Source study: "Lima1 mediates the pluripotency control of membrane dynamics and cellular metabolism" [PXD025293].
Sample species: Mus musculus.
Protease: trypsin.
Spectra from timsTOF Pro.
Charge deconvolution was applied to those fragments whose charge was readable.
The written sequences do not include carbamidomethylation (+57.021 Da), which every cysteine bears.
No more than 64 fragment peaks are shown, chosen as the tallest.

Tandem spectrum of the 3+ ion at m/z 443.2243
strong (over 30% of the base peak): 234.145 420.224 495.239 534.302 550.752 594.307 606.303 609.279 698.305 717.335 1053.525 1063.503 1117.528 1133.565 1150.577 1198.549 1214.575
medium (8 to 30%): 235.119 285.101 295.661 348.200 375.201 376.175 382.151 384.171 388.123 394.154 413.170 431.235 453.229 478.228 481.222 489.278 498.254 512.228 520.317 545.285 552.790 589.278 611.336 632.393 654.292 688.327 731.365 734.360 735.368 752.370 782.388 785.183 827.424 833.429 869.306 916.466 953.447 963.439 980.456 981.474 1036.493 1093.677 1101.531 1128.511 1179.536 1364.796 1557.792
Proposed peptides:
1. LPHM[Oxidation]VQWWSK | 99%
Mods: oxidation on M4 | Elemental formula: C63H90N16O14S | Calculated monoisotopic mass: 1326.6543 Da | Error: -2.4 ppm | Share of listed intensity explained: 57% | Protein match: 7-methylguanosine phosphate-specific 5'-nucleotidase (Nt5c3b, Q3UFY7) | Observed mass: 1326.651 Da | Residues whose order the peaks leave open: S9-K10
Fragment ions: 234.145: y2 | 235.119: PH internal | 285.101: HM[Oxidation] internal | 348.200: b3 | 382.151: PHM[Oxidation] internal | 384.171: HM[Oxidation]V internal | 420.224: y3 | 481.222: PHM[Oxidation]V internal | 495.239: b4 | 512.228: HM[Oxidation]VQ internal | 550.752: y8-NH3++ | 589.278: y4-NH3 | 594.307: b5 | 606.303: y4 | 609.279: PHM[Oxidation]VQ internal | 717.335: y5-NH3 | 734.360: y5 | 833.429: y6 | 916.466: y7-CH4SO | 963.439: y7-NH3 | 980.456: y7 | 1053.525: y8-CH4SO | 1117.528: y8 | 1150.577: y9-CH4SO | 1214.575: y9